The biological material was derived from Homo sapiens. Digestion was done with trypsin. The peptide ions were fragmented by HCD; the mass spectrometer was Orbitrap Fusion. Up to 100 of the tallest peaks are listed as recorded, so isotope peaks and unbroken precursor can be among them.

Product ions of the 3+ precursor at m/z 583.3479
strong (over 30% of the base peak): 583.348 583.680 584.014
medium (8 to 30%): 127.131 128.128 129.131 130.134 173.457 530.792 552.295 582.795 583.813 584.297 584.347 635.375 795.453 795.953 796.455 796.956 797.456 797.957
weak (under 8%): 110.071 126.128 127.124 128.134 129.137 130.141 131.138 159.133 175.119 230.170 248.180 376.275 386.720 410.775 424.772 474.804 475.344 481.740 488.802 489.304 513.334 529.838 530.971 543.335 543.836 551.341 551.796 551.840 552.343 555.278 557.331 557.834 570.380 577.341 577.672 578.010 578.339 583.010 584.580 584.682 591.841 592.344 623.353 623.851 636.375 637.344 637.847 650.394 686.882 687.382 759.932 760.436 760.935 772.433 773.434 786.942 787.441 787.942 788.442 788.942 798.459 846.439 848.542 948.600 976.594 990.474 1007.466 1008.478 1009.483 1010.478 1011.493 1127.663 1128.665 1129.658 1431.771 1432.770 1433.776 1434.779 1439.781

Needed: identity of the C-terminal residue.
K, that is, lysine.

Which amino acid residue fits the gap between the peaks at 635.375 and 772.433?
The spacing comes out at 137.058. That corresponds to histidine (H), residue mass 137.059.

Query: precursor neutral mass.
Computed: 1747.022 Da. Method: (m/z − 1.00728) × 3.

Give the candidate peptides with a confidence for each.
{"[TMT6plex]-GK[TMT6plex]GFQHC[Carbamidomethyl]VK[TMT6plex]": "confident, 99%"}

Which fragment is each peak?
[(583.348, "p+++"), (583.680, "p+++ 13C"), (584.014, "p+++ 13C2"), (584.347, "p+++ 13C3"), (130.134, "reporter ion"), (129.131, "reporter ion"), (128.128, "reporter ion"), (635.375, "y3"), (127.131, "reporter ion"), (230.170, "intact tag"), (130.141, "reporter ion"), (376.275, "y1"), (131.138, "reporter ion"), (129.137, "reporter ion"), (488.802, "b5++"), (577.672, "p-NH3+++"), (126.128, "reporter ion"), (128.134, "reporter ion"), (557.331, "b6++"), (475.344, "y2"), (772.433, "y4"), (127.124, "reporter ion"), (489.304, "b5++ 13C"), (578.010, "p-NH3+++ 13C"), (636.375, "y3 13C"), (637.344, "b7++"), (386.720, "y4++"), (110.071, "immonium H"), (976.594, "b5"), (557.834, "b6++ 13C"), (686.882, "b8++"), (687.382, "b8++ 13C"), (773.434, "y4 13C"), (424.772, "b4++"), (848.542, "b4"), (577.341, "p-H2O+++"), (637.847, "b7++ 13C"), (948.600, "a5")]

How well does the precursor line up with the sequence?
theoretical_mz=583.3463; error=+2.7 ppm.

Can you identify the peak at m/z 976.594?
The peak at m/z 976.594 is the ion b5, which here means the first 5 residues (GKGFQ), charge 1+.

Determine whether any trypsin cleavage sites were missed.
Total missed: 1 (after K2).

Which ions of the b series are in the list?
b4, b5, b6, b7 and b8.